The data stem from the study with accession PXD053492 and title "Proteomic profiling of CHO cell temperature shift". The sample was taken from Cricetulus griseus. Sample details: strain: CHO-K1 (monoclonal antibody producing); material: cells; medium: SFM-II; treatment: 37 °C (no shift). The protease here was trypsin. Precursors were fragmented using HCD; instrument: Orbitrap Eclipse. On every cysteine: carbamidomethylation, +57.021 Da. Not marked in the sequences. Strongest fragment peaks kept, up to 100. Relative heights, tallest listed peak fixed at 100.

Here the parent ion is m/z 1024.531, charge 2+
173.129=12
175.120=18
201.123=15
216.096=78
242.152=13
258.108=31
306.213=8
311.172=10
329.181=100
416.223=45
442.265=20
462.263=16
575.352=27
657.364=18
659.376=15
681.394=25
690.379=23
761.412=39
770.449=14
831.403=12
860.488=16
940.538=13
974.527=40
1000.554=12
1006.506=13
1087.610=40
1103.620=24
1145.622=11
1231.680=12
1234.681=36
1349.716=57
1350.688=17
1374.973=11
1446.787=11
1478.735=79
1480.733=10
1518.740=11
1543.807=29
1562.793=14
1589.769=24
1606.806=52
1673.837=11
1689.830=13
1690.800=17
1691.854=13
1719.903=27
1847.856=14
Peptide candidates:
* SQLLQEDFLNVADLSSLR | 0.99
Modified residues: none; Intensity explained: 67%; Organism: Cricetulus griseus; Precursor neutral mass: 2047.047 Da; Termini: one end was not made by the enzyme; Residues whose order the peaks leave open: S1-Q2, S16-L17
Annotation:
173.129 internal LS-CO
175.120 y1
201.123 internal LS
216.096 b2
242.152 internal QL
258.108 internal QE
311.172 b3-H2O
329.181 b3
442.265 b4
462.263 y4
575.352 y5
690.379 y6
761.412 y7
860.488 y8
974.527 y9
1087.610 y10
1234.681 y11
1349.716 y12
1478.735 y13
1589.769 y14-NH3
1606.806 y14
1673.837 b15
1719.903 y15